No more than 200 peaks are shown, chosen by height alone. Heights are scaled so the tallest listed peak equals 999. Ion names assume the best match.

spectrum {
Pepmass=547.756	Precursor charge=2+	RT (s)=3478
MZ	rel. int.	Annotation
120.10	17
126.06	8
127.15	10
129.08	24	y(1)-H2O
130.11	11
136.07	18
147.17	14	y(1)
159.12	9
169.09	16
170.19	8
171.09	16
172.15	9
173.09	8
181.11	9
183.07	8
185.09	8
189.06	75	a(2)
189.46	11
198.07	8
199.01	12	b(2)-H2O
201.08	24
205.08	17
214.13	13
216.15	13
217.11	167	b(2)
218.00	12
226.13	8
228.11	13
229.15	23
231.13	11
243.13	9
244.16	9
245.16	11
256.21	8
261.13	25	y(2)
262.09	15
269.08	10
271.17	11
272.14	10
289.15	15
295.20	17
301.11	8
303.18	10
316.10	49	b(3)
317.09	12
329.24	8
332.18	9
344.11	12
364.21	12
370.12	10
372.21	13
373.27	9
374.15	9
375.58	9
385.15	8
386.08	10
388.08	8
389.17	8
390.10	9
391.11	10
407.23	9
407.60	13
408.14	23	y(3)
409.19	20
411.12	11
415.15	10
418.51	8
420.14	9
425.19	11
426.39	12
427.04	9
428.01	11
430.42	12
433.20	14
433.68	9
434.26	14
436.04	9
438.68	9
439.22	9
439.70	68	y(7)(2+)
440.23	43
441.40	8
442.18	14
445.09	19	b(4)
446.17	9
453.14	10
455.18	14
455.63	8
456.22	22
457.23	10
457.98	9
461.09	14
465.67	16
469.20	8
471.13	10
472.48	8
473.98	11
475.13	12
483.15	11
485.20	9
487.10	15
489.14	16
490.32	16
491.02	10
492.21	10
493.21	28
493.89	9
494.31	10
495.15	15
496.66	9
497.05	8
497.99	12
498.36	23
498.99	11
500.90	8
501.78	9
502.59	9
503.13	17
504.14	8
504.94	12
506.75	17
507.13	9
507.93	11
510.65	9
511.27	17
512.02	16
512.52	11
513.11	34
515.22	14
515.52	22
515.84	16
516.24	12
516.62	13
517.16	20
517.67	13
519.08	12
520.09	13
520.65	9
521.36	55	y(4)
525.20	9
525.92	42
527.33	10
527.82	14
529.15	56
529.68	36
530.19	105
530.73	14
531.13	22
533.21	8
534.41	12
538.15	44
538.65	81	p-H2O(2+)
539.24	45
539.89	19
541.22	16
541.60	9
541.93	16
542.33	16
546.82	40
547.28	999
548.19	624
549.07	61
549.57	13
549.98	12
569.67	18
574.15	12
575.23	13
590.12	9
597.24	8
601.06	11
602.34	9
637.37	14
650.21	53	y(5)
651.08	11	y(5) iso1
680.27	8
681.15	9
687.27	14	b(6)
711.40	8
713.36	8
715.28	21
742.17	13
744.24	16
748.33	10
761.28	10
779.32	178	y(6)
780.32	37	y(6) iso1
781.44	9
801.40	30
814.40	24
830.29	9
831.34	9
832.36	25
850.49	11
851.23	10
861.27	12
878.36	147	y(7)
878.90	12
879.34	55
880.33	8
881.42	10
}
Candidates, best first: {"SEVEELM(ox)NK": 0.99}
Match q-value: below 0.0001 | Protein: Rho GTPase-activating protein 10 (Arhgap10, Q6Y5D8) | Location: 244-252 | Taxon: Mus musculus | Neutral mass: 1093.497 Da | Residues the ladder does not order: S1-E2

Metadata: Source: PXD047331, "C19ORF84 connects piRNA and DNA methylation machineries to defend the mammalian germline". Species: Mus musculus. The digest was prepared with trypsin. The measurements used Orbitrap Fusion Lumos as the mass spectrometer and HCD for fragmentation. Fragments were measured at unit resolution, so match them within 0.5 m/z.